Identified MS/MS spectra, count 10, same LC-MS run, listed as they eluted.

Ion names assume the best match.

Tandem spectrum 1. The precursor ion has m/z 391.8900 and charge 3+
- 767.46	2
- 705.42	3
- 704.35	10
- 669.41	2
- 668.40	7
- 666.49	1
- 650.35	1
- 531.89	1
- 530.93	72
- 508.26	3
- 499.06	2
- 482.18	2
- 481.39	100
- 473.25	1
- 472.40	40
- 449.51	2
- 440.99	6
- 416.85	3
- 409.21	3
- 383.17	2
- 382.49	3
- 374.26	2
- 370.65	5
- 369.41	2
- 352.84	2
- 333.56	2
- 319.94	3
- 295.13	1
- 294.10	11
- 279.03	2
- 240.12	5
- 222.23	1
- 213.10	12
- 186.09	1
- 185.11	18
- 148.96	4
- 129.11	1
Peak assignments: 294.10 (y2), 409.21 (y3), 508.26 (y4), 704.35 (y6), 352.84 (y6^2), 416.85 (y7^2), 481.39 (y8^2), 530.93 (y9^2), 213.10 (b2), 440.99 (b8^2), 472.40 (y8-H2O^2), 185.11 (a2), 705.42 (y6 isotope)
Matches:
1. IVEKPVVDM(+15.99)K: 99%
Elemental formula: C52H92N12O16S
Share of listed intensity explained: 84%
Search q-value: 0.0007
Stretches of unproven order: P5-V6, M9-K10

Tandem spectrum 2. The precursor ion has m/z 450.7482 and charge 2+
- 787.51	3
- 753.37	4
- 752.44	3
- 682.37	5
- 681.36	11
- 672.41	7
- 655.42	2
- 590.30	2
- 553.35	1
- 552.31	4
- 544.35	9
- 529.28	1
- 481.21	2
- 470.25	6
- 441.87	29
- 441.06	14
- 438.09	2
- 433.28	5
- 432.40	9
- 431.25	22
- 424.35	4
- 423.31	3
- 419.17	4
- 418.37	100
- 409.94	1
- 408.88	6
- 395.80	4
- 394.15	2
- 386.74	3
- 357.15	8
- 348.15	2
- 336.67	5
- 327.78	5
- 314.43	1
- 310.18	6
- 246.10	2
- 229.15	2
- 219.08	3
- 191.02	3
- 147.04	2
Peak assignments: 431.25 (y4), 544.35 (y5), 672.41 (y6), 336.67 (y6^2), 787.51 (y7), 357.15 (b3), 470.25 (b4), 441.87 (parent-H2O^2), 432.40 (y4 isotope)
Matches:
1. IDQLGQAR: 99%
Elemental formula: C37H65N13O13
Share of listed intensity explained: 32%
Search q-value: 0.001
Stretches of unproven order: G5-R8

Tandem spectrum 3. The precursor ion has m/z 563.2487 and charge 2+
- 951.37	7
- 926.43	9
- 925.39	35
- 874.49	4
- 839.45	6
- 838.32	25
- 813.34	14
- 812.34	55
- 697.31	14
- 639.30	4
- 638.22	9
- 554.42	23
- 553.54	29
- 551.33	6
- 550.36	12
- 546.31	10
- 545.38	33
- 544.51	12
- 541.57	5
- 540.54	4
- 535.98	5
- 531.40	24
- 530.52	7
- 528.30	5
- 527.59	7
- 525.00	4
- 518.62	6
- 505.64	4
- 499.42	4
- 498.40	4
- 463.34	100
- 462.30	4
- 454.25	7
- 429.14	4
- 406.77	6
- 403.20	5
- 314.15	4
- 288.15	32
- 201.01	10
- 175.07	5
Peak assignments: 175.07 (y1), 288.15 (y2), 403.20 (y3), 550.36 (y4), 697.31 (y5), 812.34 (y6), 406.77 (y6^2), 925.39 (y7), 463.34 (y7^2), 201.01 (b2), 314.15 (b3), 429.14 (b4), 838.32 (b7), 951.37 (b8), 454.25 (y7-H2O^2), 551.33 (y4 isotope), 813.34 (y6 isotope), 839.45 (b7 isotope), 926.43 (y7 isotope)
Matches:
1. AEIDM(+15.99)M(+15.99)DIR: 99%
Elemental formula: C44H76N12O18S2
Share of listed intensity explained: 63%
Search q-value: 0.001
Stretches of unproven order: A1-E2

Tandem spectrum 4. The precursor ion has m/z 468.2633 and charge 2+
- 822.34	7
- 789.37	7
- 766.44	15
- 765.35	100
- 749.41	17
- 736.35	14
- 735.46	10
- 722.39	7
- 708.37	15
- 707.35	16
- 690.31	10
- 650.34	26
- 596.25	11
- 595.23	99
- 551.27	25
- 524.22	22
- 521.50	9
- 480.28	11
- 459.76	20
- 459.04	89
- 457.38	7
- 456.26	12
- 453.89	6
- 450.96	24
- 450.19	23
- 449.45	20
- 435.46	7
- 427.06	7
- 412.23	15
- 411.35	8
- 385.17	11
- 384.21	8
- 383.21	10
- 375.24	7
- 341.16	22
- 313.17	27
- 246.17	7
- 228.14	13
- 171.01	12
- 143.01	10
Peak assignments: 246.17 (y2), 524.22 (y4), 595.23 (y5), 708.37 (y6), 765.35 (y7), 383.21 (y7^2), 171.01 (b2), 341.16 (b4), 412.23 (b5), 690.31 (b7), 789.37 (b8), 143.01 (a2), 313.17 (a4), 228.14 (b3 or y2-H2O), 459.04 (parent-H2O^2), 596.25 (y5 isotope), 766.44 (y7 isotope)
Matches:
1. GLGIAYDVK: 99%
Elemental formula: C43H70N10O13
Share of listed intensity explained: 62%
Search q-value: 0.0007
Stretches of unproven order: G1-L2, Y6-D7

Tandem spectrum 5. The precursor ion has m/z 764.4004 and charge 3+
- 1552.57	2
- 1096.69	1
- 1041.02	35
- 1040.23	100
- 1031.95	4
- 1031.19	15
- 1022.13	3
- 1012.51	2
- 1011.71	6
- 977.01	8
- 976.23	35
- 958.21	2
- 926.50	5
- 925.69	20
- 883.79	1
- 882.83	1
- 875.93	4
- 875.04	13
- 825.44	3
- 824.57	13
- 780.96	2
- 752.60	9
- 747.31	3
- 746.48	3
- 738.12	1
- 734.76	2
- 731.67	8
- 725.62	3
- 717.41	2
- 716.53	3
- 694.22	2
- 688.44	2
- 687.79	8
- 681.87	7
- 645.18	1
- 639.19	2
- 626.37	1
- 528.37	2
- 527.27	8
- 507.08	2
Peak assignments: 527.27 (y5), 716.53 (y12^2), 780.96 (y13^2), 824.57 (y14^2), 875.04 (y15^2), 925.69 (y16^2), 976.23 (y17^2), 1011.71 (y18^2), 1040.23 (y19^2), 1031.19 (y19-H2O^2), 752.60 (b14-H2O^2 or y7-H2O), 528.37 (y5 isotope)
Matches:
1. VIGATTTSEYQQIEKDPALAR: 99%
Elemental formula: C99H163N27O35
Share of listed intensity explained: 66%
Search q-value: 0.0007
Stretches of unproven order: V1-I2, Y10-D16, P17-R21

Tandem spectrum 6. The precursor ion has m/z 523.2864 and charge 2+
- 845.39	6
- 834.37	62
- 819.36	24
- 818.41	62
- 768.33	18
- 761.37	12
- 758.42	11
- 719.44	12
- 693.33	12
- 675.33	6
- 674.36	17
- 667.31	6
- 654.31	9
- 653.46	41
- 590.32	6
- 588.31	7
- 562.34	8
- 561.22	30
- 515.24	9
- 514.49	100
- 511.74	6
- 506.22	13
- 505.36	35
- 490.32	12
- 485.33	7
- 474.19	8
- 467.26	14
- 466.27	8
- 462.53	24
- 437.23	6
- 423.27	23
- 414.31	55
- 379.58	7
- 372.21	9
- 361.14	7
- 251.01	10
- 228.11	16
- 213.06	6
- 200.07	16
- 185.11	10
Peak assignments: 490.32 (y4), 561.22 (y5), 674.36 (y6), 761.37 (y7), 818.41 (y8), 466.27 (y9^2), 228.11 (b2), 372.21 (b4), 485.33 (b5), 467.26 (b5-H2O), 200.07 (a2), 514.49 (parent-H2O^2), 515.24 (parent-NH3^2), 562.34 (y5 isotope), 675.33 (y6 isotope), 819.36 (y8 isotope)
Matches:
1. NLGSIADLSR: 99%
Elemental formula: C43H76N14O16
Share of listed intensity explained: 47%
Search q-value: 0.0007
Stretches of unproven order: D7-R10

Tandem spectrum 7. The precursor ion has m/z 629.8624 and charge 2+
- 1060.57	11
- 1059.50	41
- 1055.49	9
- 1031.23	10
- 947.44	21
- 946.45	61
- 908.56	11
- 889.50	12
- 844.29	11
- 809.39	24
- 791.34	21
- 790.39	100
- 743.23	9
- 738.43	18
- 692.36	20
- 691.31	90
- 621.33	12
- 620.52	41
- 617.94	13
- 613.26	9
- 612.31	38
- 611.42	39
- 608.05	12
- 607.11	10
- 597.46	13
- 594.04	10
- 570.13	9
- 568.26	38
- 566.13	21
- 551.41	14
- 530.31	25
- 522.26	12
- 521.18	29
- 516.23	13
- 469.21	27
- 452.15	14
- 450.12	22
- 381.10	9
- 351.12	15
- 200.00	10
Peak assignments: 351.12 (y3), 450.12 (y4), 521.18 (y5), 691.31 (y7), 790.39 (y8), 889.50 (y9), 946.45 (y10), 1059.50 (y11), 530.31 (y11^2), 200.00 (b2), 469.21 (b5), 568.26 (b6), 738.43 (b8), 809.39 (b9), 908.56 (b10), 1055.49 (b11), 452.15 (b5-NH3), 620.52 (parent-H2O^2), 522.26 (y5 isotope), 692.36 (y7 isotope), 791.34 (y8 isotope), 947.44 (y10 isotope), 1060.57 (y11 isotope)
Matches:
1. AQIGVVGLAVM(+15.99)GK: 99%
Elemental formula: C55H99N15O16S
Share of listed intensity explained: 73%
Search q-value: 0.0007
Stretches of unproven order: A1-Q2, G7-L8, G12-K13

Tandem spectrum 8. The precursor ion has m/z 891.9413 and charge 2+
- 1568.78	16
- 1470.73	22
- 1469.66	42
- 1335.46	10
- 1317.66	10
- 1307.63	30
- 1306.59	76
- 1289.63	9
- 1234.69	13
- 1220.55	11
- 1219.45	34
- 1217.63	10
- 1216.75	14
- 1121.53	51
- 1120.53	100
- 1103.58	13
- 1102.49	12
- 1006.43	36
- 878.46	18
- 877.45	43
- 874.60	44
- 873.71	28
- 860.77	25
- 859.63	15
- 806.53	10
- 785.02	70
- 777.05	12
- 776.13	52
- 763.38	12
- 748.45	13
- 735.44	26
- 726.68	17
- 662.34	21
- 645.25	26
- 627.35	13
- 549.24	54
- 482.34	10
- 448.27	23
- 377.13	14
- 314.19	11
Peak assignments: 377.13 (y3), 448.27 (y4), 549.24 (y5), 662.34 (y6), 763.38 (y7), 877.45 (y8), 1006.43 (y9), 1120.53 (y10), 1219.45 (y11), 1306.59 (y12), 1469.66 (y13), 735.44 (y13^2), 1568.78 (y14), 785.02 (y14^2), 314.19 (b3), 1234.69 (b11), 1102.49 (y10-H2O), 1289.63 (y12-NH3), 1103.58 (b10-H2O), 1317.66 (b12-H2O), 645.25 (y6-NH3 or b6-H2O), 878.46 (y8 isotope), 1220.55 (y11 isotope), 1307.63 (y12 isotope), 1470.73 (y13 isotope)
Matches:
1. TIVYSVNENTLTADDK: 99%
Elemental formula: C76H123N19O30
Share of listed intensity explained: 70%
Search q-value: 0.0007
Stretches of unproven order: T1-I2, D14-K16

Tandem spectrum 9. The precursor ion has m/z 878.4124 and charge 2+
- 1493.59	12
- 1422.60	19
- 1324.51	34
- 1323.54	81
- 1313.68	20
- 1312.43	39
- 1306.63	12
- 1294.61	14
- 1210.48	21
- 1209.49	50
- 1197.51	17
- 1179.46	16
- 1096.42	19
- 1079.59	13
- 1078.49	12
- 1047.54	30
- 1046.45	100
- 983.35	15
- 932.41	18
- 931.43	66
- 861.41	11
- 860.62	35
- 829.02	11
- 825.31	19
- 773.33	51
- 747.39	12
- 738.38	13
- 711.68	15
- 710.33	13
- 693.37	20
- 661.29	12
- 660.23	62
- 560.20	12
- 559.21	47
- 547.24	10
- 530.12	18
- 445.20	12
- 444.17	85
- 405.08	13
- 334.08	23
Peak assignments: 444.17 (y4), 559.21 (y5), 660.23 (y6), 773.33 (y7), 931.43 (y9), 1046.45 (y10), 1209.49 (y11), 1323.54 (y12), 1422.60 (y13), 711.68 (y13^2), 1493.59 (y14), 747.39 (y14^2), 829.02 (y15^2), 334.08 (b3), 547.24 (b5), 710.33 (b6), 825.31 (b7), 983.35 (b9), 1096.42 (b10), 1197.51 (b11), 1312.43 (b12), 738.38 (y14-H2O^2), 530.12 (b5-NH3), 693.37 (b6-NH3), 1078.49 (b10-H2O), 1179.46 (b11-H2O), 1294.61 (b12-H2O), 445.20 (y4 isotope), 560.20 (y5 isotope), 661.29 (y6 isotope), 932.41 (y9 isotope), 1047.54 (y10 isotope), 1210.48 (y11 isotope), 1324.51 (y12 isotope)
Matches:
1. VYAVNYDGTLTDPDGR: 99%
Elemental formula: C76H114N20O28
Share of listed intensity explained: 91%
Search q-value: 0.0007
Stretches of unproven order: G8-T9, P13-R16

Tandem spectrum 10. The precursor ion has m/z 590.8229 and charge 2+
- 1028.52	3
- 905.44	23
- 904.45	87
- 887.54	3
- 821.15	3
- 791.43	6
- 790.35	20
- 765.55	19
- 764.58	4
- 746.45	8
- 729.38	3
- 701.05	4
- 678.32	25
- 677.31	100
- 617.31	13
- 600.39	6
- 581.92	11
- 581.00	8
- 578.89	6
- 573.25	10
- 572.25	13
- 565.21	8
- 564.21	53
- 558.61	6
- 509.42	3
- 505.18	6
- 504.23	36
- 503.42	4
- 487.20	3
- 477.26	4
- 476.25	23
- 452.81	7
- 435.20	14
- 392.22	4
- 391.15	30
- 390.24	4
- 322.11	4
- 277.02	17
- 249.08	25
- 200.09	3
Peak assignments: 322.11 (y2), 435.20 (y3), 564.21 (y4), 677.31 (y5), 790.35 (y6), 904.45 (y7), 452.81 (y7^2), 509.42 (y8^2), 277.02 (b2), 391.15 (b3), 504.23 (b4), 617.31 (b5), 746.45 (b6), 887.54 (y7-NH3), 487.20 (b4-NH3), 600.39 (b5-NH3), 729.38 (b6-NH3), 249.08 (a2), 476.25 (a4), 581.92 (parent-H2O^2), 392.22 (b3 isotope), 505.18 (b4 isotope), 565.21 (y4 isotope), 678.32 (y5 isotope), 791.43 (y6 isotope), 905.44 (y7 isotope)
Matches:
1. YINIIEIM(+15.99)R: 99%
Elemental formula: C53H89N13O15S
Share of listed intensity explained: 86%
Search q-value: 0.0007
Stretches of unproven order: M8-R9

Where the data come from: Cleavage enzyme: trypsin. Fragmentation: CID; instrument: LTQ Orbitrap Velos. Fragment masses are of low resolution, good to about 0.5 m/z.